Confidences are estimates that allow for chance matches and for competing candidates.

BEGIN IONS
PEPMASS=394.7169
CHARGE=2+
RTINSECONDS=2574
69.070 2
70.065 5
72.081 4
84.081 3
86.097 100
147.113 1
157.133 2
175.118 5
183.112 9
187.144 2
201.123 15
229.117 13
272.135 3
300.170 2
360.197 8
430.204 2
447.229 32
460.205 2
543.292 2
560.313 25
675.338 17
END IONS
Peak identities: y1 (175.118), y3 (360.197), y4 (447.229), y5 (560.313), y6 (675.338), b2 (229.117), y2-NH3 (272.135), y4-NH3 (430.204), a2 (201.123), imm. L/I (86.097)
Potential peptides:
1. LDISANR (0.99)
PTMs: none
Formula: C32H57N11O12
Precursor error: +0.5 ppm
Intensity explained: 87%
Bond coverage: 5 of 6
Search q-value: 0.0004
Protein match: Phenylalanine--tRNA ligase beta subunit (FRS1, P15624)
Location: 54-60
Order not fixed by the main ion series: A5-N6

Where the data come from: The sample was obtained from Saccharomyces cerevisiae. Sample details: material: whole cell lysate, affinity pulldown eluate; medium: YPD; time: mid-exponential phase. The digest was prepared with trypsin. MS/MS acquired on Q Exactive.